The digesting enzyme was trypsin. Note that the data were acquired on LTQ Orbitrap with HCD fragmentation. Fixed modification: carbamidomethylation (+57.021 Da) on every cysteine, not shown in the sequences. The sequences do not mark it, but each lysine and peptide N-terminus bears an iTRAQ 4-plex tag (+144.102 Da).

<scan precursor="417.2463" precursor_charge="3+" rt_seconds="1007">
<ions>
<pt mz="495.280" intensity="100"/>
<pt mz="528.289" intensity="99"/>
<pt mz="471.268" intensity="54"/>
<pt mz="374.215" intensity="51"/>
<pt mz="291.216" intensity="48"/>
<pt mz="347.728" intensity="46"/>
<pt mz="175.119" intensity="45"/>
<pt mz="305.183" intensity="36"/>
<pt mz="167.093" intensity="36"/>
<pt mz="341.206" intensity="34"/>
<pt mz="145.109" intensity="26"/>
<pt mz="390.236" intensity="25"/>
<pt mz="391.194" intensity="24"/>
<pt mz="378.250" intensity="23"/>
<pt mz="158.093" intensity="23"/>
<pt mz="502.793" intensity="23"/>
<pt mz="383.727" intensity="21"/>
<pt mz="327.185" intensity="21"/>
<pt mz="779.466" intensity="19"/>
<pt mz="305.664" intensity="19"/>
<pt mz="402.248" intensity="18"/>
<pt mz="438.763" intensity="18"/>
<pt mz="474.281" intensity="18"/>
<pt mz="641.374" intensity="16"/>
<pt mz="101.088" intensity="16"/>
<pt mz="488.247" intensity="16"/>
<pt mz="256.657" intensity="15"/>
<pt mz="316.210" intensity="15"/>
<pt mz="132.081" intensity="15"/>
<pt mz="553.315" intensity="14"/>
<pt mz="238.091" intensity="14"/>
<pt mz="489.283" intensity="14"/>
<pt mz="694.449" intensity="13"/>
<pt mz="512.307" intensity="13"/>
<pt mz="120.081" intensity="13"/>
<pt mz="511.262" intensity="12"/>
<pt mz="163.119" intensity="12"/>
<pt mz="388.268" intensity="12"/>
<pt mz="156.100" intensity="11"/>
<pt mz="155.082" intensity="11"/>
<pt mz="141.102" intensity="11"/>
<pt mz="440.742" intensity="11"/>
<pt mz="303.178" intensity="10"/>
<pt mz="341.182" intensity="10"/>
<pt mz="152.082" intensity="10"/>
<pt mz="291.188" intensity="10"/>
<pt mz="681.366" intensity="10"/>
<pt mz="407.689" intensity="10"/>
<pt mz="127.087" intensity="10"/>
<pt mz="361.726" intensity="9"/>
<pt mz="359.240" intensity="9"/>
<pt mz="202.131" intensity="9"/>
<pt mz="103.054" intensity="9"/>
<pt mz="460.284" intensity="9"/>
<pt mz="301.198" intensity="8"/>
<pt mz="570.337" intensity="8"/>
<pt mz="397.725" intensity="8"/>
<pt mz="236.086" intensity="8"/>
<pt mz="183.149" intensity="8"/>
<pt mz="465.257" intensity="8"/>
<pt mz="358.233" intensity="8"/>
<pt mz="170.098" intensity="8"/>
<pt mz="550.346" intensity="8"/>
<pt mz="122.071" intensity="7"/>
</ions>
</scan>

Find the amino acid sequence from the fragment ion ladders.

With m/z 417.2463 and charge 3+, the precursor has a neutral mass of 1248.717 Da.

In the y series, reading runs from the C-terminus and begins at water plus a proton (19.018):
y1 175.119: +156.101 = R
y ion 303.178: +128.059 = a gap that could be Q, or A + G
y ion 374.215: +71.037 = A
y ion 471.268: +97.053 = P
y ion 528.289: +57.021 = G
y ion 641.374: +113.085 = L/I
Going from the last y ion to the whole peptide (MH+): 608.35 = a gap of unknown composition

Beginning at a proton (1.007), read the b ions from the N-terminus:
b1 202.131: +201.124 = G with the terminal +144.10
b2 358.233: +156.102 = R
b4 512.307: +154.074 = a gap that could be G + P
b ion 779.466: +267.159 = a gap of unknown composition

The complement of y 641.374 lies 97.05 from b 512.307: P

Sequence with mass gaps: GR<154.074>PLGPA<128.059>R. Mass does not tell L from I, so L stands for either.

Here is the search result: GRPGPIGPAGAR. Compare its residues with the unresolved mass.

PG accounts for the 154.074 gap (calc. 154.074).
GA accounts for the 128.059 gap (calc. 128.059).
Total: 1248.717 Da calculated, 1248.717 Da from the precursor.

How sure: very strong
Assigned peaks: 495.280 b4-NH3; 528.289 y6; 471.268 y5; 374.215 y4; 175.119 y1; 305.183 b5²⁺; 341.206 b2-NH3; 145.109 tag ion; 390.236 b7²⁺; 158.093 y1-NH3; 502.793 b10²⁺; 779.466 b7; 438.763 b8²⁺; 474.281 b9²⁺; 641.374 y7; 256.657 b4²⁺; 512.307 b4; 511.262 y6-NH3; 155.082 int. PG; 303.178 y3; 127.087 int. PG-CO; 361.726 b6²⁺; 202.131 b1; 358.233 b2